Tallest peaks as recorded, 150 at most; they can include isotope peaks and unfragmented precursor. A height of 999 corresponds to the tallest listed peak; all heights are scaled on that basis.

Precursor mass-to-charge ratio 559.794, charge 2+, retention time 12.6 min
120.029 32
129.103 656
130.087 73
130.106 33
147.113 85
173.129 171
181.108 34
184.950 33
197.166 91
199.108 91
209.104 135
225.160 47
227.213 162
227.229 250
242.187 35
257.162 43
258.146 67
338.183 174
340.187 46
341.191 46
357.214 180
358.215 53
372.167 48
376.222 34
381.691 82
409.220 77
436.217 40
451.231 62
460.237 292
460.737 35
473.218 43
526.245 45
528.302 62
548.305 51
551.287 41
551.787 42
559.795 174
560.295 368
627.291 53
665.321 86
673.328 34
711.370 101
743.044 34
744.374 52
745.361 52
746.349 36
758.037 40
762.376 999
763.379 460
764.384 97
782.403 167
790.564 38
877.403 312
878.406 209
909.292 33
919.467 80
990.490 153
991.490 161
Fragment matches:
* 436.217 = y_4
* 665.321 = y_6 +TQ
* 762.376 = y_7 +P
* 381.691 = y_7(2+)
* 877.403 = y_8 +D
* 990.490 = y_9 +L
* 242.187 = b_2 +KL
* 357.214 = b_3 +D
* 225.160 = b_2-NH3
* 340.187 = b_3-NH3
* 551.287 = parent-NH3(2+)
* 559.795 = parent(2+)
* 358.215 = b_3 iso1
* 551.787 = parent-NH3(2+) iso1
* 763.379 = y_7 iso1
* 764.384 = y_7 iso2
* 878.406 = y_8 iso1
* 991.490 = y_9 iso1
Sequence: KLDPTQSSSR
Match probability: 99%
Mods: none | Formula: C45H79N15O18 | Explained intensity: 45% | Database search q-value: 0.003 | Protein match: Spectrin alpha chain, non-erythrocytic 1 (sptan1, A0A8M9PQF2)

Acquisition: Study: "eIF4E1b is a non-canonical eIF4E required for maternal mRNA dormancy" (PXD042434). The analysed material came from Danio rerio. Proteins were subjected to digestion with trypsin. Acquired with HCD fragmentation.